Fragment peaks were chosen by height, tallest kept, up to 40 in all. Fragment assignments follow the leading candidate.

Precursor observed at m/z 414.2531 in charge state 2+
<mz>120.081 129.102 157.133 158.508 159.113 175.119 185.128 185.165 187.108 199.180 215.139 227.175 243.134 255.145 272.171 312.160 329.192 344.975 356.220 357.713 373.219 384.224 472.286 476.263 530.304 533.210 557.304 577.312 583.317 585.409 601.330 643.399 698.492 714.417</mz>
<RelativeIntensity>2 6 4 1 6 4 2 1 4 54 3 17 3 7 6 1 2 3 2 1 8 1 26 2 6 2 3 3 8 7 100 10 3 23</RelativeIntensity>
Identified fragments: 601.33 y(5) | 199.18 a(2) | 472.29 y(4) | 714.42 y(6) | 227.18 b(2) | 373.22 y(3) | 583.32 y(5)-H2O | 255.15 y(2)-NH3 | 272.17 y(2) | 175.12 y(1) | 215.14 int(LE-CO) | 243.13 int(LE) | 356.22 b(3) | 357.71 y(6)(2+)
Top candidate: LLEVTPR
Match probability: 0.99
Other possibilities: none found
PTMs: none
Chemical formula: C37H66N10O11
Precursor mass error: +0.5 ppm
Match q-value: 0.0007
Protein: Protein HemY (hemY, P0ACB9)
Protein positions: 179-185

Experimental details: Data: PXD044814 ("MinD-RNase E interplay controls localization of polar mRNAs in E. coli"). The sample was sourced from Escherichia coli. Conditions of this sample: strain: chi1488 (minicell-producing); material: minicells (cell poles); extract: anti-GFP pull-down of MS2-GFP-bound RNA, on-bead tryptic digest. enzyme=trypsin. Mass spectrometer used: Q Exactive Plus. These are deconvoluted peaks, so an ion of higher charge, the precursor included, can appear at its 1+ m/z.